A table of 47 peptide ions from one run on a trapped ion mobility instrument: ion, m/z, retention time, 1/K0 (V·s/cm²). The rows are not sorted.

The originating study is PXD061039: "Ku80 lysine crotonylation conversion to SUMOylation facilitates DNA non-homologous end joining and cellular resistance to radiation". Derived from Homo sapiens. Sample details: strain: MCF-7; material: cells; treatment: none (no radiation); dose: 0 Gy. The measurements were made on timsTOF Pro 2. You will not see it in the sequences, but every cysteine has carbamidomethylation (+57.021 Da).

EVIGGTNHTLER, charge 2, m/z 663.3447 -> 1/K0 0.967, RT 8.3 min
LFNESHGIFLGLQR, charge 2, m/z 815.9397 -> 1/K0 1.104, RT 48.8 min
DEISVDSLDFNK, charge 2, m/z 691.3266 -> 1/K0 0.973, RT 46.9 min
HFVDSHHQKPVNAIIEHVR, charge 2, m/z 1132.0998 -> 1/K0 1.242, RT 12.3 min
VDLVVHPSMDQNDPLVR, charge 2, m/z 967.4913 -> 1/K0 1.170, RT 44.8 min
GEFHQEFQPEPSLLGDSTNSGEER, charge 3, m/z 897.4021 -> 1/K0 0.973, RT 40.3 min
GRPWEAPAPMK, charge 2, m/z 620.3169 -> 1/K0 0.924, RT 15.3 min
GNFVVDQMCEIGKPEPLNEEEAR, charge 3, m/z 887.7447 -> 1/K0 0.989, RT 50.4 min
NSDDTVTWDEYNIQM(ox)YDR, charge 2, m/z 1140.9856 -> 1/K0 1.211, RT 49.2 min
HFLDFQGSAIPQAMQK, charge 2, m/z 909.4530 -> 1/K0 1.153, RT 47.7 min
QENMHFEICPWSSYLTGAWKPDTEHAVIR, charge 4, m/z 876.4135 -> 1/K0 1.028, RT 68.3 min
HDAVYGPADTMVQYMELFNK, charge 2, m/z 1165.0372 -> 1/K0 1.274, RT 77.7 min
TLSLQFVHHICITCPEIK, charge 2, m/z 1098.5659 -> 1/K0 1.303, RT 53.0 min
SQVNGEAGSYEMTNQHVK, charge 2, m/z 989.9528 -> 1/K0 1.220, RT 9.4 min
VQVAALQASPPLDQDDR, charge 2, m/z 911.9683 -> 1/K0 1.123, RT 38.3 min
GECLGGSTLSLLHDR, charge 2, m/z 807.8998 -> 1/K0 1.106, RT 35.4 min
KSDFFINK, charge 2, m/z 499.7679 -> 1/K0 0.832, RT 12.6 min
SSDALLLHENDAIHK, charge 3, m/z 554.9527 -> 1/K0 0.823, RT 18.0 min
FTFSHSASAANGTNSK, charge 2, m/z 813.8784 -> 1/K0 1.066, RT 7.9 min
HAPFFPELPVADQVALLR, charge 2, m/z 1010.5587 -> 1/K0 1.185, RT 76.8 min
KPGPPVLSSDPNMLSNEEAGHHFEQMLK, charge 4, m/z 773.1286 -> 1/K0 1.024, RT 45.1 min
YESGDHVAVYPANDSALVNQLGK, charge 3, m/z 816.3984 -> 1/K0 0.934, RT 42.5 min
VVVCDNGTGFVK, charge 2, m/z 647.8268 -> 1/K0 0.953, RT 22.2 min
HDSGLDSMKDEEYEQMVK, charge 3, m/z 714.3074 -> 1/K0 0.932, RT 27.1 min
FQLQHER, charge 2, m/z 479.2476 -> 1/K0 0.840, RT 5.4 min
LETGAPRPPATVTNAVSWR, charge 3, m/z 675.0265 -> 1/K0 0.891, RT 37.4 min
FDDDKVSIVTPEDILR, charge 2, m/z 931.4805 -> 1/K0 1.161, RT 59.0 min
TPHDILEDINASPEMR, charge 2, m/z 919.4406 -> 1/K0 1.107, RT 42.9 min
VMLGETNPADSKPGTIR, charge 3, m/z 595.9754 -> 1/K0 0.894, RT 20.5 min
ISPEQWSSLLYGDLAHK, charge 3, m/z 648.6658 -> 1/K0 0.902, RT 68.0 min
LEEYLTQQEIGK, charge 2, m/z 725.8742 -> 1/K0 1.012, RT 29.6 min
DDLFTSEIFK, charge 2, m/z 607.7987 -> 1/K0 0.907, RT 63.8 min
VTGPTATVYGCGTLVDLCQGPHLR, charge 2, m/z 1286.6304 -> 1/K0 1.347, RT 51.8 min
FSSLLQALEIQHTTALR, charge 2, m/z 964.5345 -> 1/K0 1.242, RT 62.5 min
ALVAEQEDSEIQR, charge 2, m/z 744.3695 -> 1/K0 1.028, RT 17.5 min
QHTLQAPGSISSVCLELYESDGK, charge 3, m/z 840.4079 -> 1/K0 0.997, RT 49.6 min
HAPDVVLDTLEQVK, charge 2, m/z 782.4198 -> 1/K0 1.074, RT 47.6 min
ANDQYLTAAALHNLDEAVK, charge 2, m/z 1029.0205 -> 1/K0 1.297, RT 51.9 min
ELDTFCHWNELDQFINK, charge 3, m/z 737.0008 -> 1/K0 0.903, RT 68.0 min
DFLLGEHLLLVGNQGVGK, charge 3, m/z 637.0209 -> 1/K0 0.910, RT 71.3 min
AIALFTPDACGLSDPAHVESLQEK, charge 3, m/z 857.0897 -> 1/K0 1.004, RT 59.5 min
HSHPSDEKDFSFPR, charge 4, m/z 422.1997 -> 1/K0 0.763, RT 8.7 min
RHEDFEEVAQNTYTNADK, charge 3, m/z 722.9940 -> 1/K0 0.891, RT 20.5 min
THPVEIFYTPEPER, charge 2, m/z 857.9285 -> 1/K0 1.075, RT 32.2 min
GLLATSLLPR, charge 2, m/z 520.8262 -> 1/K0 0.904, RT 52.7 min
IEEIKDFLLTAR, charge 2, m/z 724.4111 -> 1/K0 1.038, RT 51.2 min
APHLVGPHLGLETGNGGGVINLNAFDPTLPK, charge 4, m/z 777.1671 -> 1/K0 1.028, RT 69.4 min